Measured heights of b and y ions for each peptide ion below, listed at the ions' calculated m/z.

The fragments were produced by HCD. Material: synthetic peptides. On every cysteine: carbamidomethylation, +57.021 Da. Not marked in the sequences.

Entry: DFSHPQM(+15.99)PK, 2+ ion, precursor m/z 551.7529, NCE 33
147.113 <54> <y1>
244.166 <209> <y2>
263.103 <146> <b2>
308.660 <26> <y5++>
350.135 <31> <b3>
356.656 <17> <b6++>
377.189 <184> <y6++>
391.201 <114> <y3>
420.705 <116> <y7++>
487.194 <163> <b4>
494.239 <88> <y8++>
519.260 <47> <y4>
616.312 <999> <y5>
712.305 <97> <b6>
753.371 <52> <y6>
840.403 <100> <y7>
859.340 <72> <b7>

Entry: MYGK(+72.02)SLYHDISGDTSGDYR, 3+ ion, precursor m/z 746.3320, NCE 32
175.119 <353> <y1>
295.111 <259> <b2>
338.182 <999> <y2>
352.133 <87> <b3>
453.209 <145> <y3>
479.199 <11> <y9++>
510.231 <140> <y4>
552.249 <61> <b4>
584.261 <123> <b9++>
597.263 <72> <y5>
661.784 <126> <y12++>
684.319 <11> <b11++>
698.310 <239> <y6>
743.316 <133> <y13++>
752.365 <9> <b6>
799.858 <104> <y14++>
813.337 <129> <y7>
843.374 <171> <y15++>
870.359 <193> <y8>
943.432 <39> <y16++>
957.391 <292> <y9>
971.943 <407> <y17++>
1052.487 <33> <b8>
1053.474 <79> <y18++>
1070.475 <96> <y10>
1167.514 <72> <b9>
1185.502 <249> <y11>
1280.598 <11> <b10>
1322.561 <143> <y12>
1485.624 <104> <y13>
1685.740 <13> <y15>

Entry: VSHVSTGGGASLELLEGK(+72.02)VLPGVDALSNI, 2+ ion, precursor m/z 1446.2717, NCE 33
246.145 <56> <y2>
324.167 <223> <b3>
333.177 <71> <y3>
423.235 <117> <b4>
510.267 <68> <b5>
611.315 <45> <b6>
668.336 <56> <b7>
782.379 <70> <b9>
853.416 <137> <b10>
885.468 <999> <y9>
940.448 <104> <b11>
998.552 <188> <y10>
1053.532 <117> <b12>
1182.575 <294> <b13>
1295.659 <237> <b14>
1408.743 <192> <b15>
1537.786 <158> <b16>
1594.807 <90> <b17>
1794.923 <120> <b18>
1893.992 <86> <b19>

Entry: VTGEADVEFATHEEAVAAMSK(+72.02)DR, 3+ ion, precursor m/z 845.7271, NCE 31
175.119 <999> <y1>
201.123 <613> <b2>
290.146 <49> <y2>
387.187 <102> <b4>
490.262 <130> <y3>
577.294 <161> <y4>
693.812 <34> <b13++>
708.333 <337> <y12++>
708.334 <337> <y5>
779.372 <285> <y6>
843.386 <8> <b16++>
850.409 <319> <y7>
867.909 <114> <y15++>
932.431 <138> <y16++>
949.477 <65> <y8>
981.965 <64> <y17++>
1020.514 <169> <y9>
1039.478 <273> <y18++>
1074.997 <222> <y19++>
1120.516 <111> <b11>
1139.518 <53> <y20++>
1168.029 <278> <y21++>
1218.553 <61> <y22++>
1278.599 <130> <y11>
1415.658 <31> <y12>
1515.660 <11> <b14>
1516.706 <34> <y13>
1586.697 <16> <b15>
1587.743 <37> <y14>
1734.812 <15> <y15>

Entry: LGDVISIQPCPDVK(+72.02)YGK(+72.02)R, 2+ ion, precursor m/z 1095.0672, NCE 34
171.113 <109> <b2>
175.119 <353> <y1>
286.140 <904> <b3>
375.235 <63> <y2>
385.208 <688> <b4>
432.257 <208> <y3>
498.292 <101> <b5>
585.324 <108> <b6>
595.320 <273> <y4>
795.436 <196> <y5>
894.504 <999> <y6>
1008.011 <55> <b17++>
1106.584 <538> <y8>

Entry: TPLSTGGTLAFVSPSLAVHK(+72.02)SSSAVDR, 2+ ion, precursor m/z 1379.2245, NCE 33
175.119 <706> <y1>
399.224 <572> <b4>
721.348 <706> <y7>
899.483 <695> <b10>
921.464 <483> <y8>
1058.522 <999> <y9>
1228.628 <526> <y11>
1525.797 <719> <y14>
1612.829 <578> <y15>

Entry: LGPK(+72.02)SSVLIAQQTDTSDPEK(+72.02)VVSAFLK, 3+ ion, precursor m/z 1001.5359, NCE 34
147.113 <268> <y1>
260.197 <210> <y2>
268.166 <77> <b3>
407.265 <151> <y3>
427.753 <53> <b8++>
468.282 <188> <b4>
478.302 <100> <y4>
484.295 <67> <b9++>
555.314 <56> <b5>
565.334 <540> <y5>
595.345 <339> <y10++>
642.346 <86> <b6>
664.403 <379> <y6>
741.414 <319> <b7>
763.471 <234> <y7>
854.498 <486> <b8>
918.965 <75> <y16++>
963.587 <197> <y8>
967.582 <247> <b9>
1038.619 <58> <b10>
1166.678 <81> <b11>
1189.683 <999> <y10>
1219.637 <52> <b22++>
1304.710 <179> <y11>
1391.742 <238> <y12>
1492.789 <125> <y13>
1607.816 <128> <y14>
1708.864 <100> <y15>

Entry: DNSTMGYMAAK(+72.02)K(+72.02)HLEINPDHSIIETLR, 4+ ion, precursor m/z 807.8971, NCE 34
175.119 <408> <y1>
230.077 <999> <b2>
288.203 <39> <y2>
317.109 <212> <b3>
389.251 <244> <y3>
418.157 <83> <b4>
484.780 <474> <y8++>
518.293 <201> <y4>
542.293 <51> <y9++>
549.197 <22> <b5>
590.820 <500> <y10++>
596.320 <48> <y15+++>
606.219 <28> <b6>
631.377 <449> <y5>
647.841 <180> <y11++>
663.025 <44> <y16+++>
704.383 <101> <y12++>
729.730 <125> <y17+++>
744.461 <431> <y6>
753.409 <178> <y18+++>
768.904 <126> <y13++>
777.089 <213> <y19+++>
820.769 <252> <y20+++>
825.446 <230> <y14++>
831.493 <912> <y7>
875.123 <120> <y21+++>
893.976 <562> <y15++>
894.130 <255> <y22+++>
937.810 <132> <y23+++>
968.552 <680> <y8>
971.493 <26> <y24+++>
994.034 <389> <y16++>
1083.579 <159> <y9>
1094.092 <287> <y17++>
1129.611 <403> <y18++>
1165.129 <488> <y19++>
1180.632 <833> <y10>
1230.649 <280> <y20++>
1294.675 <412> <y11>
1312.181 <26> <y21++>
1340.692 <136> <y22++>
1406.212 <24> <y23++>
1407.759 <204> <y12>
1536.802 <215> <y13>
1649.886 <142> <y14>
1786.945 <70> <y15>

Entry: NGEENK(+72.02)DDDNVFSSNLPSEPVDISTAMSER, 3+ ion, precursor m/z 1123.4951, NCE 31
172.072 <123> <b2>
175.119 <877> <y1>
301.114 <304> <b3>
304.162 <98> <y2>
391.194 <526> <y3>
430.157 <80> <b4>
505.235 <147> <y9++>
522.234 <346> <y4>
544.200 <247> <b5>
593.271 <112> <y5>
602.223 <191> <b10++>
603.295 <651> <y11++>
651.758 <299> <b11++>
694.319 <238> <y6>
725.292 <109> <b12++>
744.316 <375> <b6>
759.859 <674> <y14++>
768.808 <20> <b13++>
781.351 <556> <y7>
816.401 <136> <y15++>
859.343 <84> <b7>
894.435 <366> <y8>
925.887 <77> <b16++>
960.454 <158> <y18++>
974.370 <83> <b8>
1009.462 <315> <y9>
1083.523 <157> <y20++>
1089.397 <11> <b9>
1108.530 <84> <y10>
1198.058 <65> <y22++>
1203.440 <42> <b10>
1205.583 <999> <y11>
1294.567 <57> <b23++>
1302.508 <321> <b11>
1334.626 <36> <y12>
1421.658 <160> <y13>
1449.576 <13> <b12>
1518.710 <684> <y14>
1536.609 <22> <b13>
1627.718 <41> <y29++>
1631.795 <40> <y15>

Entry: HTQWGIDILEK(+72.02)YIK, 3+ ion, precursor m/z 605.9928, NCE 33
147.113 <424> <y1>
239.114 <214> <b2>
260.197 <205> <y2>
362.182 <61> <b6++>
367.172 <128> <b3>
423.260 <240> <y3>
433.255 <47> <y6++>
553.252 <168> <b4>
610.273 <636> <b5>
623.376 <394> <y4>
723.357 <176> <b6>
752.419 <669> <y5>
838.384 <999> <b7>
865.503 <801> <y6>
951.468 <320> <b8>
978.587 <189> <y7>
1093.614 <262> <y8>
1193.595 <88> <b10>